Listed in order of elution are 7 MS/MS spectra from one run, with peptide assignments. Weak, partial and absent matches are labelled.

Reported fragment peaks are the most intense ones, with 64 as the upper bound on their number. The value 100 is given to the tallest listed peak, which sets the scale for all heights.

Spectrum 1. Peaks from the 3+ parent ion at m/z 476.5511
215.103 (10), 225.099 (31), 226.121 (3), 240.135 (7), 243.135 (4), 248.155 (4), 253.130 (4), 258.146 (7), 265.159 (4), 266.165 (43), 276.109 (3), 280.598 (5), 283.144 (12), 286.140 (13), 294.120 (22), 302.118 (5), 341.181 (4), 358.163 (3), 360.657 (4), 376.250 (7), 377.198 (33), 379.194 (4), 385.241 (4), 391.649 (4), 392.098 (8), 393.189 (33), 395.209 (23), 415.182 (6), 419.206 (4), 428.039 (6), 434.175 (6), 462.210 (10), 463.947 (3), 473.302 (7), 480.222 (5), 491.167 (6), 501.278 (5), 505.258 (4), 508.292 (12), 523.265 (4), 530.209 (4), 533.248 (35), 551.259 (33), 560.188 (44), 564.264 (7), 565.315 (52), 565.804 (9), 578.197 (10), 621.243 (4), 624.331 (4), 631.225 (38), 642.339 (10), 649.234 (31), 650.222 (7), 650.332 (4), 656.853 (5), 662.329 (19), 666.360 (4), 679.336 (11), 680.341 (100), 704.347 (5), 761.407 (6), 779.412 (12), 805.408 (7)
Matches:
#1 SHS[+79.9663]VSAVDGLEDK[+4.0251]: 95%
PTMs: phosphorylation on S3 and a SILAC label on K13; Calculated monoisotopic mass: 1426.6279 Da
Annotation: 215.103 [int. VD], 225.099 [b2], 240.135 [int. VSA-H2O], 243.135 [int. LE], 248.155 [y2-H2O], 258.146 [int. VSA], 266.165 [y2], 280.598 [b5-H2O++], 286.140 [int. AVD], 294.120 [b3-H3PO4], 358.163 [int. LED], 377.198 [y3-H2O], 392.098 [b3], 393.189 [b4-H3PO4], 395.209 [y3], 415.182 [int. DGLE], 480.222 [b5-H3PO4], 491.167 [b4], 508.292 [y4], 551.259 [b6-H3PO4], 560.188 [b5-H2O], 565.315 [y5], 578.197 [b5], 621.243 [a6], 631.225 [b6-H2O], 649.234 [b6], 650.332 [b7-H3PO4], 662.329 [y6-H2O], 680.341 [y6], 761.407 [y7-H2O], 779.412 [y7]

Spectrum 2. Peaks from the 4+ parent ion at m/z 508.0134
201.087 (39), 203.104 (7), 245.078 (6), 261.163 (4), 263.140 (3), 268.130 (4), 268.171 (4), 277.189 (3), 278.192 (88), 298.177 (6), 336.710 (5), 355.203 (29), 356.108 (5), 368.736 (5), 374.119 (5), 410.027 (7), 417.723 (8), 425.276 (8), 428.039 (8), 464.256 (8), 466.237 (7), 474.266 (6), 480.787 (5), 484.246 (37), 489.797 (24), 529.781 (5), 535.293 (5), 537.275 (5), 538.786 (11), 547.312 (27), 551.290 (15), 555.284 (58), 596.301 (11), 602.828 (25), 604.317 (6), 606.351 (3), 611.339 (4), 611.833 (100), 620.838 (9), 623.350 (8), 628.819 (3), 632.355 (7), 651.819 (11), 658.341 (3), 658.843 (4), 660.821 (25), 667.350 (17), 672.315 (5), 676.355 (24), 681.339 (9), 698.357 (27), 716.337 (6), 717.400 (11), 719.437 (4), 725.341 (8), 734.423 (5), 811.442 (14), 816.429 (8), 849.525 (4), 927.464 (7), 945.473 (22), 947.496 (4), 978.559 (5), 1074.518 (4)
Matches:
#1 LSR[+6.0201]GDS[+79.9663]LK[+4.0251]EPTSIAESSR[+6.0201]: 85%
#2 LSR[+6.0201]GDSLK[+4.0251]EPTS[+79.9663]IAESSR[+6.0201]: 5%
PTMs: a heavy SILAC label on R3, phosphorylation on S6, a SILAC label on K8 and a heavy SILAC label on R18; Calculated monoisotopic mass: 2028.0229 Da
Annotation for the leading candidate: 268.171 [y2], 355.203 [y3], 466.237 [y4-H2O], 484.246 [y4], 535.293 [b5], 537.275 [y5-H2O], 555.284 [y5], 604.317 [b6-H3PO4], 628.819 [b11-H2O++], 632.355 [b12-H3PO4++], 681.339 [b12++], 717.400 [b7-H3PO4], 849.525 [b8-H3PO4], 947.496 [b8], 978.559 [b9-H3PO4]

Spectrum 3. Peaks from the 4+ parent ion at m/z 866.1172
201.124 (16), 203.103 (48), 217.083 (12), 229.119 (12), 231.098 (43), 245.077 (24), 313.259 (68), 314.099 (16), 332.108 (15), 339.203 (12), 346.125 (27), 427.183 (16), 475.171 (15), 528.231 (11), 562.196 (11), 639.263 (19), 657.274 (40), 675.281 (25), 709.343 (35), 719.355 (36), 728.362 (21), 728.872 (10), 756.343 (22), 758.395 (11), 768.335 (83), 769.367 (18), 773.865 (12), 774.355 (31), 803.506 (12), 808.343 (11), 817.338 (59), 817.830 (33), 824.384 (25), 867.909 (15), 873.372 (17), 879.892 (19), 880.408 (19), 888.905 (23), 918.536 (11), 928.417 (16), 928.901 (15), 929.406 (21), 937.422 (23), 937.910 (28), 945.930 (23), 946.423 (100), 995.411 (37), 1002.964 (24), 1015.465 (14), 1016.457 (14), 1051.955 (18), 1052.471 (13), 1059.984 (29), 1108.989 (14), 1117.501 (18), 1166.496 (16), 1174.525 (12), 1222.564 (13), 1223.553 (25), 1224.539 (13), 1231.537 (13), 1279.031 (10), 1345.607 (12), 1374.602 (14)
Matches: no peptide assigned

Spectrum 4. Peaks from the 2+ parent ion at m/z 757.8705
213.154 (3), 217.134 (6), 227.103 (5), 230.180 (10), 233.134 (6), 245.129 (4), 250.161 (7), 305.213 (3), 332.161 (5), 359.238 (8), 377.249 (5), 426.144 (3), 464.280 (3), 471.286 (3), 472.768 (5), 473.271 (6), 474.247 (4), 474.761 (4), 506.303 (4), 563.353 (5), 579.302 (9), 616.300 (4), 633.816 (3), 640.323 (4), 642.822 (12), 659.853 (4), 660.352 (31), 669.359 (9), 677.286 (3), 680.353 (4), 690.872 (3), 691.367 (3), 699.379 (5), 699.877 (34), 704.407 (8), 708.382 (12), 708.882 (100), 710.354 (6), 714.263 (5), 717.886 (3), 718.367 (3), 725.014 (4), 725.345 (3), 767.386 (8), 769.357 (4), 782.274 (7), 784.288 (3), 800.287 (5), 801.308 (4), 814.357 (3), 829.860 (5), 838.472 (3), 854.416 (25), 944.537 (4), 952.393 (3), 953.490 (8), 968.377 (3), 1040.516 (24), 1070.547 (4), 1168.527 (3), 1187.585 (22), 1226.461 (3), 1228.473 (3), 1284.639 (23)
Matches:
#1 K[+4.0251]PFSVSSTPTMS[+79.9663]R[+6.0201]: 90%
#2 K[+4.0251]PFSVSSTPT[+79.9663]MSR[+6.0201]: 5%
PTMs: a SILAC label on K1, phosphorylation on S12 and a heavy SILAC label on R13; Calculated monoisotopic mass: 1513.7245 Da
Annotation for the leading candidate: 213.154 [b2-NH3], 217.134 [int. PF-CO], 230.180 [b2], 245.129 [int. PF], 250.161 [y2-H3PO4], 332.161 [int. PFS], 359.238 [b3-H2O], 377.249 [b3], 464.280 [b4], 563.353 [b5], 579.302 [y5-H3PO4], 642.822 [y12-H3PO4++], 677.286 [y5], 680.353 [y6-H3PO4], 708.882 [precursor-H3PO4++], 767.386 [y7-H3PO4], 838.472 [b8], 854.416 [y8-H3PO4], 952.393 [y8], 953.490 [y9-H3PO4], 1040.516 [y10-H3PO4], 1187.585 [y11-H3PO4], 1284.639 [y12-H3PO4]

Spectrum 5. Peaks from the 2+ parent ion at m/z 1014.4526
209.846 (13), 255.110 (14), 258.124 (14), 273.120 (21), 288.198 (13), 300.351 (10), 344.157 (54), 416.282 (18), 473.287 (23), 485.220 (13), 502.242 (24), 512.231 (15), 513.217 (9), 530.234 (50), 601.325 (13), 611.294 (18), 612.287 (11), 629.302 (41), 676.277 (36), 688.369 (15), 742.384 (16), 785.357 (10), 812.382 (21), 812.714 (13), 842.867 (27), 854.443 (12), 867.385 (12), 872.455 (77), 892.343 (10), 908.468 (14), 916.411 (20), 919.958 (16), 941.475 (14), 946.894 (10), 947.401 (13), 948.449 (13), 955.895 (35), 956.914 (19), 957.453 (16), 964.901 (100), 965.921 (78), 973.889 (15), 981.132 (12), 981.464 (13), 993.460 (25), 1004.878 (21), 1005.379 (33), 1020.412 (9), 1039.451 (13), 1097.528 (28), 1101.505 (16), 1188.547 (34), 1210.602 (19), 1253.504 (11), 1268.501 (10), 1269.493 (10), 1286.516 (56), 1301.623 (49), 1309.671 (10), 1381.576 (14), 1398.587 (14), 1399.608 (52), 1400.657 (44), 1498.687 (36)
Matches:
#1 GSQAWVLSC[+57.0215]S[+79.9663]PSSQGQHK[+4.0251]: 98%
PTMs: carbamidomethylation on C9, phosphorylation on S10 and a SILAC label on K18; Calculated monoisotopic mass: 2026.8870 Da
Annotation: 255.110 [b3-H2O], 258.124 [int. AW], 273.120 [b3], 288.198 [y2], 344.157 [b4], 502.242 [a5], 512.231 [b5-H2O], 530.234 [b5], 611.294 [b6-H2O], 629.302 [b6], 688.369 [y6], 742.384 [b7], 854.443 [y8-H2O], 872.455 [y8], 941.475 [y9-H3PO4], 1039.451 [y9], 1101.505 [y10-H3PO4], 1188.547 [y11-H3PO4], 1253.504 [b11], 1268.501 [y11-H2O], 1269.493 [y11-NH3], 1286.516 [y11], 1301.623 [y12-H3PO4], 1381.576 [y12-H2O], 1399.608 [y12]

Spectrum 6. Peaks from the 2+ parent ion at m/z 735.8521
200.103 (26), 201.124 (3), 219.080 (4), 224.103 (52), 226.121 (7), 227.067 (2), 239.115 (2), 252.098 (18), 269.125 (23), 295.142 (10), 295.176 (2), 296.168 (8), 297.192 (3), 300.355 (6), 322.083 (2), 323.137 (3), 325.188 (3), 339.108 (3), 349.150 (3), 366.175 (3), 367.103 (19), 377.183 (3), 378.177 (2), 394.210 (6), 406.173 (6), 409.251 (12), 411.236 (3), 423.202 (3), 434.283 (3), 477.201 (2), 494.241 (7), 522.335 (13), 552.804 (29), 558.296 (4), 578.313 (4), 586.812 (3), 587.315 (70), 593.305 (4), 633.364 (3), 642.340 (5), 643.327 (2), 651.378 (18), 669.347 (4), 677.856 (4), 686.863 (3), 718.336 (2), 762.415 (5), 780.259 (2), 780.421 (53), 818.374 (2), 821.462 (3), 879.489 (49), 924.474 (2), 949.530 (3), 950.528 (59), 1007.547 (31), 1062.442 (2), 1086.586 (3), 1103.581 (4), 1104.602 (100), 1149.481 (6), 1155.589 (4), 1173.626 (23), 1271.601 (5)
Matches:
#1 AQS[+79.9663]PGAVEEILDR[+6.0201]: 99%
PTMs: phosphorylation on S3 and a heavy SILAC label on R13; Calculated monoisotopic mass: 1469.6859 Da
Annotation: 200.103 [b2], 226.121 [int. PGA], 269.125 [b3-H3PO4], 296.168 [y2], 322.083 [int. S[+79.9663]PG], 325.188 [int. PGAV], 339.108 [a3], 366.175 [b4-H3PO4], 367.103 [b3], 409.251 [y3], 423.202 [b5-H3PO4], 494.241 [b6-H3PO4], 522.335 [y4], 552.804 [y10++], 587.315 [y11-H3PO4++], 593.305 [b7-H3PO4], 633.364 [y5-H2O], 651.378 [y5], 686.863 [precursor-H3PO4++], 762.415 [y6-H2O], 780.421 [y6], 879.489 [y7], 950.528 [y8], 1007.547 [y9], 1086.586 [y10-H2O], 1104.602 [y10], 1173.626 [y11-H3PO4], 1271.601 [y11]

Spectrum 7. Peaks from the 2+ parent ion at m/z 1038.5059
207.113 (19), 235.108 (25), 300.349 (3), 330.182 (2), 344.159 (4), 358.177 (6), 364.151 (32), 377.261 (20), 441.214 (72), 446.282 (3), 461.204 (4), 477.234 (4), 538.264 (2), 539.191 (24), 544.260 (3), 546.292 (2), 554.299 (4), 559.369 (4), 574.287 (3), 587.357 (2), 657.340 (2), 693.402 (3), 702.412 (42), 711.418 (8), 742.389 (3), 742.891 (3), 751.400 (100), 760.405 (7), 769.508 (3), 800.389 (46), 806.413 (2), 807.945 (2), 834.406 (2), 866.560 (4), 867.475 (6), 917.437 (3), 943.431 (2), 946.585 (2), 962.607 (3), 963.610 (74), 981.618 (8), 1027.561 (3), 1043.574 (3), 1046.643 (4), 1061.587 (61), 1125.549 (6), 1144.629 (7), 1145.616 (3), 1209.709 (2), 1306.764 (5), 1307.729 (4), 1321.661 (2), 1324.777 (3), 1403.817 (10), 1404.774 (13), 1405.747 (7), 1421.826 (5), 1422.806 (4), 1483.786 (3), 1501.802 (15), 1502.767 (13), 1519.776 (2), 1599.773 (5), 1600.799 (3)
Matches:
#1 SFELPPYT[+79.9663]PPPILS[+79.9663]PVR[+6.0201]: 99%
PTMs: phosphorylation on T8, phosphorylation on S14 and a heavy SILAC label on R17; Calculated monoisotopic mass: 2074.9877 Da
Annotation: 207.113 [a2], 235.108 [b2], 358.177 [int. PPY], 364.151 [b3], 377.261 [y3], 446.282 [y4-H3PO4], 477.234 [b4], 539.191 [int. PPYT[+79.9663]], 544.260 [y4], 546.292 [a5], 559.369 [y5-H3PO4], 574.287 [b5], 657.340 [y5], 751.400 [y13-H3PO4++], 769.508 [y7-H3PO4], 800.389 [y13++], 806.413 [a7], 807.945 [y14-H3PO4++], 834.406 [b7], 866.560 [y8-H3PO4], 867.475 [y7], 917.437 [b8-H3PO4], 963.610 [y9-H3PO4], 1043.574 [y9-H2O], 1061.587 [y9], 1144.629 [y10-H3PO4], 1501.802 [y13-H3PO4], 1599.773 [y13]

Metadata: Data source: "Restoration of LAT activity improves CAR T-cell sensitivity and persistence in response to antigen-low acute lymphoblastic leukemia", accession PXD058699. Sampled organism(s): Homo sapiens. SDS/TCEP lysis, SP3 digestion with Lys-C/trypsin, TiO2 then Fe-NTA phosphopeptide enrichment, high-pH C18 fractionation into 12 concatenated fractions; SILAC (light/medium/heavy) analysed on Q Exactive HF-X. Digestion was done with trypsin. For these measurements the instrument was Q Exactive HF-X and fragmentation was done by HCD.